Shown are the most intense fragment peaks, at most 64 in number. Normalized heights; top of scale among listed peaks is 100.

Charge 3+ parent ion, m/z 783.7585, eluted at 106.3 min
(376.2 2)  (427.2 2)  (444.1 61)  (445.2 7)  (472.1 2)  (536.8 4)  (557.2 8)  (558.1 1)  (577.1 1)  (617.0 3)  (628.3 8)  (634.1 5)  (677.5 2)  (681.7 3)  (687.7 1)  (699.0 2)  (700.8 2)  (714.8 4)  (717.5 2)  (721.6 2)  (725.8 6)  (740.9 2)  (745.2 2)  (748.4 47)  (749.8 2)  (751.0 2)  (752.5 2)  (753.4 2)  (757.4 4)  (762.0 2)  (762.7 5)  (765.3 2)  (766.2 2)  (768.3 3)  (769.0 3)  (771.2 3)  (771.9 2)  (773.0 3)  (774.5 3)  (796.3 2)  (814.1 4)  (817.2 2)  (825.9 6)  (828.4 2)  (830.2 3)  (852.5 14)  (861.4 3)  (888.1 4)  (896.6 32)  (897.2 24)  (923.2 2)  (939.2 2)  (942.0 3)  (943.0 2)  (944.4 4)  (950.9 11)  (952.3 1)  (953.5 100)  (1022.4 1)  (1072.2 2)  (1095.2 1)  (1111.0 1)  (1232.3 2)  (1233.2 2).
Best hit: (+229.16)-YTSATGIGDLNQLSAAIPATR (0.90)
PTMs: a TMT 6/10/11-plex tag on the N-terminus | Elemental formula: C99[13C]4H170N27[15N]O34 | Mass error: -0.1 ppm | Matched intensity: 57% | From protein: Copine-8 (Cpne8, Q9DC53)
Peak labels:
(376.2 2)(n/a)  (427.2 2)(n/a)  (444.1 61)(y4)  (445.2 7)(y4 M+1)  (472.1 2)(n/a)  (536.8 4)(n/a)  (557.2 8)(y5)  (558.1 1)(y5 M+1)  (577.1 1)(n/a)  (617.0 3)(n/a)  (628.3 8)(y6)  (634.1 5)(n/a)  (677.5 2)(n/a)  (681.7 3)(n/a)  (687.7 1)(n/a)  (699.0 2)(n/a)  (700.8 2)(n/a)  (714.8 4)(n/a)  (717.5 2)(n/a)  (721.6 2)(n/a)  (725.8 6)(b12^2)  (740.9 2)(n/a)  (745.2 2)(n/a)  (748.4 47)(n/a)  (749.8 2)(n/a)  (751.0 2)(n/a)  (752.5 2)(n/a)  (753.4 2)(b5)  (757.4 4)(n/a)  (762.0 2)(n/a)  (762.7 5)(n/a)  (765.3 2)(n/a)  (766.2 2)(n/a)  (768.3 3)(y8-H2O)  (769.0 3)(n/a)  (771.2 3)(n/a)  (771.9 2)(n/a)  (773.0 3)(n/a)  (774.5 3)(n/a)  (796.3 2)(n/a)  (814.1 4)(n/a)  (817.2 2)(n/a)  (825.9 6)(b14^2)  (828.4 2)(n/a)  (830.2 3)(n/a)  (852.5 14)(b15-H2O^2)  (861.4 3)(b15^2)  (888.1 4)(n/a)  (896.6 32)(b16^2)  (897.2 24)(n/a)  (923.2 2)(b7)  (939.2 2)(n/a)  (942.0 3)(n/a)  (943.0 2)(n/a)  (944.4 4)(b17-H2O^2)  (950.9 11)(n/a)  (952.3 1)(n/a)  (953.5 100)(b17^2)  (1022.4 1)(n/a)  (1072.2 2)(n/a)  (1095.2 1)(n/a)  (1111.0 1)(n/a)  (1232.3 2)(n/a)  (1233.2 2)(n/a).

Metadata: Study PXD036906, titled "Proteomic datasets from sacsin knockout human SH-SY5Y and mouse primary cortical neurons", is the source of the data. The sample was obtained from Mus musculus. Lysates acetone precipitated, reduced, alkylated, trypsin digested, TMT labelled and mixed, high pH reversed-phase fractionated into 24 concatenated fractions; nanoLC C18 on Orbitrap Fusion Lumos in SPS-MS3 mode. Digest: trypsin. Acquired with CID fragmentation. The fragment scans are low resolution (about ±0.5 m/z).